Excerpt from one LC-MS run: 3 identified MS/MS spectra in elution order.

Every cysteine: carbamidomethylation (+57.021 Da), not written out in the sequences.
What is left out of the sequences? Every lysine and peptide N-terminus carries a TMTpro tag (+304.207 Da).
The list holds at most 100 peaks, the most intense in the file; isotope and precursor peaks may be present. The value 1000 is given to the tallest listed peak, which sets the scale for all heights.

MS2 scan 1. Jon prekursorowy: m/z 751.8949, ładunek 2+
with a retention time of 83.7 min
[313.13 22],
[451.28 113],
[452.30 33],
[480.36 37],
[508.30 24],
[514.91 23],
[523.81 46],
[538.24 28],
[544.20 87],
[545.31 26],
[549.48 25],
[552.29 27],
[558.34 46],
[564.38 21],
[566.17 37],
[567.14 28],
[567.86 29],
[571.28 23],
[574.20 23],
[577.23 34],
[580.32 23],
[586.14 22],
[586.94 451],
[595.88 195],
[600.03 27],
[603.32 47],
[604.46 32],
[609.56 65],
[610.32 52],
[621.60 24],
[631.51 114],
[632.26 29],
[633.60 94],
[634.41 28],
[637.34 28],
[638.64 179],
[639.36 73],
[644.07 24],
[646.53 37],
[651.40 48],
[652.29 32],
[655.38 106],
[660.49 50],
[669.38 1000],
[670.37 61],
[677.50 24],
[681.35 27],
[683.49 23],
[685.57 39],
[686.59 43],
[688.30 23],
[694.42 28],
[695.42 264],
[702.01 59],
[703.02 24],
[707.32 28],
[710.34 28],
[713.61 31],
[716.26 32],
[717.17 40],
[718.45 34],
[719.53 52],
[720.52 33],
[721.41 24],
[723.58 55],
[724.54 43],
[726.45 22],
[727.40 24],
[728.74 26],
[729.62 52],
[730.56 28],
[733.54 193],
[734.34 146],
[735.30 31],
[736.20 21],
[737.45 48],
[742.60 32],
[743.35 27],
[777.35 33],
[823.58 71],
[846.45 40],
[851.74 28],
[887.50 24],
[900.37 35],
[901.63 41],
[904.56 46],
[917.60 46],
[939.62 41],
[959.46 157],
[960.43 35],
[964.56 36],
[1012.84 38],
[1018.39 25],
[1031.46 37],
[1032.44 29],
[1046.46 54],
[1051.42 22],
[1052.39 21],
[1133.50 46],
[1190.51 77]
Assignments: {"313.13": "y(2) +FF", "544.20": "y(5) +SSG", "900.37": "y(8) +DQI", "603.32": "b(3) +QAV", "718.45": "b(4) +D", "846.45": "b(5) +Q", "959.46": "b(6) +I", "1046.46": "b(7) +S", "1133.50": "b(8) +S", "1190.51": "b(9) +G", "545.31": "y(5) M+1", "960.43": "b(6) M+1"}
Candidate peptides:
1. QAVDQISSGFF, 85%
Molecular formula: C62[13C]7H104N14[15N]2O21
Calculated monoisotopic mass: 1501.7737 Da
Neutral mass: 1501.775 Da

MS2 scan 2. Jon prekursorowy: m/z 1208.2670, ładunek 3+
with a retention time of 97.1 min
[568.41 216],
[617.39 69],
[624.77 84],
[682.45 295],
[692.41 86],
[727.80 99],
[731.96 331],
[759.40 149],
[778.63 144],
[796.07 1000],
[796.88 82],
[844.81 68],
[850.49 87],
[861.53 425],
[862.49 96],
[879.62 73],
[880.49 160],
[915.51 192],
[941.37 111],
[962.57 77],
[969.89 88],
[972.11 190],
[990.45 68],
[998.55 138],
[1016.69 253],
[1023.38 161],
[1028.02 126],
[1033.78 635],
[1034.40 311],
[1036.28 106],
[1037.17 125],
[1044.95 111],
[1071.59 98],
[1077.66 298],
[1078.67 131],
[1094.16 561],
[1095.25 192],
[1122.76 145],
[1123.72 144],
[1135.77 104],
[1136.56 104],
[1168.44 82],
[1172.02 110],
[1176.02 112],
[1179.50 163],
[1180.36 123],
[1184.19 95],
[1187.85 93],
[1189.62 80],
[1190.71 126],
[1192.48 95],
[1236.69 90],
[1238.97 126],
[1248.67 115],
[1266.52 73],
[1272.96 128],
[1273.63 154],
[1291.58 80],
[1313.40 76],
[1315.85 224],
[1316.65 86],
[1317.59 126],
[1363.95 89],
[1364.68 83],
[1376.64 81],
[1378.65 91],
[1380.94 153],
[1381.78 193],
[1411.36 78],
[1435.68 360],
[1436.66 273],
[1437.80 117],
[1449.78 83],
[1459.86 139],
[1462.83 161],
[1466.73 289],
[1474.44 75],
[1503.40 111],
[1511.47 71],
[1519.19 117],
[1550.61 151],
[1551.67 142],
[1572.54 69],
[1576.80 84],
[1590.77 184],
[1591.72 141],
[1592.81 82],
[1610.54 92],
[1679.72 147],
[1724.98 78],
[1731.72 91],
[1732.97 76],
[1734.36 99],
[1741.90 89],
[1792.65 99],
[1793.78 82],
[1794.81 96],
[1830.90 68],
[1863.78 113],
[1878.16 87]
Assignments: {"617.39": "y(5)", "861.53": "y(7) +PF", "990.45": "y(8) +E", "1077.66": "y(9) +S", "1192.48": "y(10) +D", "1378.65": "y(11) +W", "1435.68": "y(12) +G", "1679.72": "y(14) +ED", "1016.69": "y(18)(2+)", "1187.85": "y(21)(2+) +DVQ", "998.55": "b(6)", "1135.77": "b(7) +H", "568.41": "b(7)(2+)", "1248.67": "b(8) +L", "682.45": "b(9)(2+) +D", "1462.83": "b(10) +V", "731.96": "b(10)(2+)", "1590.77": "b(11) +Q", "796.07": "b(11)(2+)", "844.81": "b(12)(2+) +P", "915.51": "b(14)(2+) +AA", "972.11": "b(15)(2+) +L", "1094.16": "b(17)(2+) +ED", "1122.76": "b(18)(2+) +G", "1503.40": "b(24)(2+)", "1610.54": "b(26)(2+) +TL", "1741.90": "b(13)-NH3", "862.49": "y(7) M+1", "1078.67": "y(9) M+1", "1436.66": "y(12) M+1", "1591.72": "b(11) M+1"}
Candidate peptides:
1. TVCIYGHLDVQPAALEDGWDSEPFTLVER picked at isotope +1, 90%
Molecular formula: C156[13C]7H246N38[15N]2O51S
Calculated monoisotopic mass: 3620.7782 Da
Neutral mass: 3621.779 Da (M+1 peak)

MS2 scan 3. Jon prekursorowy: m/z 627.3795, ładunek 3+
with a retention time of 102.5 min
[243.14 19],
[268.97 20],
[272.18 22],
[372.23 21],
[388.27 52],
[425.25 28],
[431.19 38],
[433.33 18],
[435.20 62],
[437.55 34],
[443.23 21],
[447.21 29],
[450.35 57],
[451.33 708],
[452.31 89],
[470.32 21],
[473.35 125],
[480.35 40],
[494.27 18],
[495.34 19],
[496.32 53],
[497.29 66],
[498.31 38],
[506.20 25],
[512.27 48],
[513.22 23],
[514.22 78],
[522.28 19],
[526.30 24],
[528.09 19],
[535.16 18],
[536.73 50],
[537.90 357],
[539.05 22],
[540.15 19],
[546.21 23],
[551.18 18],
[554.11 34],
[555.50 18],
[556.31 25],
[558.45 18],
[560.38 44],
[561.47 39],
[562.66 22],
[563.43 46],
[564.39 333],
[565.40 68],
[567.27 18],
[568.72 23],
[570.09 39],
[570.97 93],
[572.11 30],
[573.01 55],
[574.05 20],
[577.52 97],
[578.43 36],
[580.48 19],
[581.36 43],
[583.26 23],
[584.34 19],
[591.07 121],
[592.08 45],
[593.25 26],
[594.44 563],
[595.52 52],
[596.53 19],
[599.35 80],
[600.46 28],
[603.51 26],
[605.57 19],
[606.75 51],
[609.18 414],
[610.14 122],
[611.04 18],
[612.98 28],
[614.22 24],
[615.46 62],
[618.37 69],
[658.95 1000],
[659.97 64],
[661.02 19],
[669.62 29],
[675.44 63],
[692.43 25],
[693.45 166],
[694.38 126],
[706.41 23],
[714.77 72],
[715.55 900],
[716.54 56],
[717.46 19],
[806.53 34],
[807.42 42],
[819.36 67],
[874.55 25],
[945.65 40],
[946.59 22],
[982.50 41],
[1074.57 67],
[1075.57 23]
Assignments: {"451.33": "y(1) +K", "564.39": "y(2) +L", "693.45": "y(3) +E", "806.53": "y(4) +L", "874.55": "b(5)", "945.65": "b(6) +A", "473.35": "b(6)(2+)", "1074.57": "b(7) +E", "537.90": "b(7)(2+)", "594.44": "b(8)(2+) +L", "658.95": "b(9)(2+) +E", "715.55": "b(10)(2+) +L", "452.31": "y(1) M+1", "565.40": "y(2) M+1", "946.59": "b(6) M+1", "1075.57": "b(7) M+1"}
Candidate peptides:
1. N[Deamidated]LVELAELELK, 85%
Molecular formula: C73[13C]14H148N14[15N]4O26
Calculated monoisotopic mass: 1879.1163 Da
Neutral mass: 1879.117 Da

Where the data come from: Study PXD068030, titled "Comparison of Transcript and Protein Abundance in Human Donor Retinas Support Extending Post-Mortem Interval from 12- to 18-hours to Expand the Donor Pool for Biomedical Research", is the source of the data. The specimen is from Homo sapiens. Conditions of this sample: material: retina (macular punch inferior to fovea); mixed in multiplex: post-mortem interval 12 h and 18 h, 7 donors; fraction: high pH fraction 25% acetonitrile. Proteolysis: trypsin. MS instrument: Orbitrap Eclipse | fragmentation: CID. Fragment tolerance: 0.5 m/z.